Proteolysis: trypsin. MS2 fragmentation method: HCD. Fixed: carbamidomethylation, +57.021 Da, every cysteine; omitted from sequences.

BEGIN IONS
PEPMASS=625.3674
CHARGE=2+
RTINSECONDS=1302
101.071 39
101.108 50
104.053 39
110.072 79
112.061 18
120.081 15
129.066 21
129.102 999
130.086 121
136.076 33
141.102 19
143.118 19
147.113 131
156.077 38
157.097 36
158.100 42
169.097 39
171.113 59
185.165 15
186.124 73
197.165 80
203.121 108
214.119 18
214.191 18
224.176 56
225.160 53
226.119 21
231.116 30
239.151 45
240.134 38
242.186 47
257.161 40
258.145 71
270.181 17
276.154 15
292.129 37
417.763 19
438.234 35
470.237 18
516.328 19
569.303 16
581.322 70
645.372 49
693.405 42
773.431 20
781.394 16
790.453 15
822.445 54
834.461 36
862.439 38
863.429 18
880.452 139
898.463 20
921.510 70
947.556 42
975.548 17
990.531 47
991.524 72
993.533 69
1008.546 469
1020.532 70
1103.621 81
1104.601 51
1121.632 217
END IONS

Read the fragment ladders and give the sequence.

For precursor m/z 625.3674 and charge 2+: neutral mass 1248.720 Da.

With water plus a proton (19.018) as the starting point, the y ladder from the C-terminus reads:
y1 147.113: +128.095 = K
y3 438.234: +291.121 = a gap that may be Q + Y (this step gives no order)
y5 693.405: +255.171 = a gap that may be R + V (this step gives no order)
y6 822.445: +129.040 = E
y7 921.510: +99.065 = V
y8 1008.546: +87.036 = S
y9 1121.632: +113.086 = L/I
From the last y ion up to MH+: 128.10 = K

For the b series, read from the N-terminus and start from a proton (1.007):
b2 242.186: +241.179 = a gap that may be K + L/I (this step gives no order)
b ion 1103.621: +861.435 = a gap (residues unknown)
MH+ less water exceeds the last b ion by 128.10, corresponding to K

The steps fix KLSVE[255.171][291.121]K, where a mass stands for residues that they leave open. Each L may be isoleucine.

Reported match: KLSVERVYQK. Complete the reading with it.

The gap of 255.171 is RV, calculated 255.170.
The gap of 291.121 is YQ, calculated 291.122.
Whole peptide: calculated 1248.719 Da, measured 1248.720.

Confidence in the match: 99%
Annotation: 147.11 -> y1 | 438.23 -> y3 | 693.41 -> y5 | 822.45 -> y6 | 921.51 -> y7 | 1008.55 -> y8 | 1121.63 -> y9 | 242.19 -> b2 | 1103.62 -> b9 | 129.10 -> y1-H2O | 130.09 -> y1-NH3 | 257.16 -> y2-H2O | 258.15 -> y2-NH3 | 990.53 -> y8-H2O | 991.52 -> y8-NH3 | 1104.60 -> y9-NH3 | 224.18 -> b2-H2O | 225.16 -> b2-NH3 | 101.11 -> a1 | 214.19 -> a2 | 101.07 -> immonium Q | 136.08 -> immonium Y